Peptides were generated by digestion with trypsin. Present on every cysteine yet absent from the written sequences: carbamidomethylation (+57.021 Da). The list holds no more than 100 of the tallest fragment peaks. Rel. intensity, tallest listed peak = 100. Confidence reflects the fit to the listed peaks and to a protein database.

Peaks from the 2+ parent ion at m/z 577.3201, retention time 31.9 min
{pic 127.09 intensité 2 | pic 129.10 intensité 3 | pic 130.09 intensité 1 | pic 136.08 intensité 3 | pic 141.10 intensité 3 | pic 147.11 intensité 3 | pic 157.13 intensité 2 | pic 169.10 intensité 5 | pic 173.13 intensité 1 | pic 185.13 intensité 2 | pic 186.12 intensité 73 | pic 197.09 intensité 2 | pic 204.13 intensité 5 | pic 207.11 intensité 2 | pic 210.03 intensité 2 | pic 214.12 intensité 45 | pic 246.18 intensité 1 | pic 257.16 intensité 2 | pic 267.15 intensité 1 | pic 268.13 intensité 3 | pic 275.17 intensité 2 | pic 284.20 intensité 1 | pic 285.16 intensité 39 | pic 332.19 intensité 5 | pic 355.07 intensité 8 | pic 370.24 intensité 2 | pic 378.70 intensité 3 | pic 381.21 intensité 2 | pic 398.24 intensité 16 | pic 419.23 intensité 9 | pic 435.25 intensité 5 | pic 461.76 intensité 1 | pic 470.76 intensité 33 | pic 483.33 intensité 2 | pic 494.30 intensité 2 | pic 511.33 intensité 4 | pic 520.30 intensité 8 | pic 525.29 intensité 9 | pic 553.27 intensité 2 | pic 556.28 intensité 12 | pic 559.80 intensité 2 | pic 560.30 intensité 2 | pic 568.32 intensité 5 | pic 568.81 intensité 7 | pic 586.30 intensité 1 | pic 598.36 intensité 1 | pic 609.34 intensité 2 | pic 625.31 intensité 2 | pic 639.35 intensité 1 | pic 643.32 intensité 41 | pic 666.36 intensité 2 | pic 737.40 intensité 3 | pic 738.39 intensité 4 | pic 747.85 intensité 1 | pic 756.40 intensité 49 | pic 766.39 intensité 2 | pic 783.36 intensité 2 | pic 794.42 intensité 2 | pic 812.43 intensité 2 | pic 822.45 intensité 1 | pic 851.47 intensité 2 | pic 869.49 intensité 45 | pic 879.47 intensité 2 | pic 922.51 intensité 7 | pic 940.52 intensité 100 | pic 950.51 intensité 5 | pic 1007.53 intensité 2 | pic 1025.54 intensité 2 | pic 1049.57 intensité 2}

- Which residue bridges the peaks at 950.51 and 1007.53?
  Spacing 57.02 -> glycine (G), residue mass 57.02.

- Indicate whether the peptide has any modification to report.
  Negative.

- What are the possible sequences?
  NVALLSHSGAGK (99%)

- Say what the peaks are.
  129.10	y1-H2O
130.09	y1-NH3
147.11	y1
157.13	internal-AL-CO
185.13	internal-AL
186.12	a2
197.09	b2-NH3
204.13	y2
214.12	b2
257.16	a3
267.15	b3-H2O
268.13	b3-NH3
275.17	y3
284.20	internal-VAL
285.16	b3
332.19	y4
370.24	a4
378.70	y8^2
381.21	b4-NH3
398.24	b4
419.23	y5
435.25	y9^2
461.76	y10-H2O^2
470.76	y10^2
483.33	a5
494.30	b5-NH3
511.33	b5
520.30	y11^2
556.28	y6
568.32	p-H2O^2
568.81	p-NH3^2
598.36	b6
625.31	y7-H2O
643.32	y7
738.39	y8-H2O
756.40	y8
822.45	b8
851.47	y9-H2O
869.49	y9
879.47	b9
922.51	y10-H2O
940.52	y10
950.51	b10
1007.53	b11